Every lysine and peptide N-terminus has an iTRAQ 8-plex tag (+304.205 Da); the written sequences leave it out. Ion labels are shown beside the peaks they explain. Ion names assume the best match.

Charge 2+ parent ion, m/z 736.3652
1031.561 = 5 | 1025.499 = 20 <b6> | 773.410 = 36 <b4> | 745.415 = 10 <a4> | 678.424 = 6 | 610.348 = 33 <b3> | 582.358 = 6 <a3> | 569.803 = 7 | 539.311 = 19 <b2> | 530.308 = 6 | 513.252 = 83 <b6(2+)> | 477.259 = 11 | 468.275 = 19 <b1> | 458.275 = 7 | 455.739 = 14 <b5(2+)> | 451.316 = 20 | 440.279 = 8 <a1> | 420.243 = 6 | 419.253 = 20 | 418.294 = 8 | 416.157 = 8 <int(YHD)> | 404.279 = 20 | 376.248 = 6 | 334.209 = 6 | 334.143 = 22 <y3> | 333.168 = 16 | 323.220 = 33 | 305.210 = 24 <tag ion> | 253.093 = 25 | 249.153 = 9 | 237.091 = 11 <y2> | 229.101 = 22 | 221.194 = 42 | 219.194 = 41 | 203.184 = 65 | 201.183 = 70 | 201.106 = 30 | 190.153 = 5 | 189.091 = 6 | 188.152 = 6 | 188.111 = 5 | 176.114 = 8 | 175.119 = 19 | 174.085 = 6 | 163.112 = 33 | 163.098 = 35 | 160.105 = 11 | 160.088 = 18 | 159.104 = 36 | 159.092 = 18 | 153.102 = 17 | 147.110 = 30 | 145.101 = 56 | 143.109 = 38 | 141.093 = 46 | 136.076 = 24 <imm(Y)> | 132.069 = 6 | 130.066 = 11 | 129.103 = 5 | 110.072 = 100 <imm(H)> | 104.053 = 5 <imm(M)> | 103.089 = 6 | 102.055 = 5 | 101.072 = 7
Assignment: YAAYHDLPMS
Reliability: 99%
Competing matches: -
Modified residues: only the fixed ones | Molecular formula: C60[13C]7H98N15[15N]O19S | Monoisotopic mass: 1470.7120 Da | Error: +2.6 ppm | Share of listed intensity explained: 33% | Bond coverage: 8 of 9 | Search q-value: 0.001 | Measured neutral mass: 1470.716 Da

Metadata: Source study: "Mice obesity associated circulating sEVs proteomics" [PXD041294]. Experimental condition: organism: Mus musculus; strain: C57BL/6; material: circulating small extracellular vesicles from blood; extract: ultracentrifugation-purified small extracellular vesicles, tryptic peptides; diet: control diet and high fat diet samples mixed (iTRAQ). Protease for the digest: trypsin. The instrument in this experiment was Q Exactive.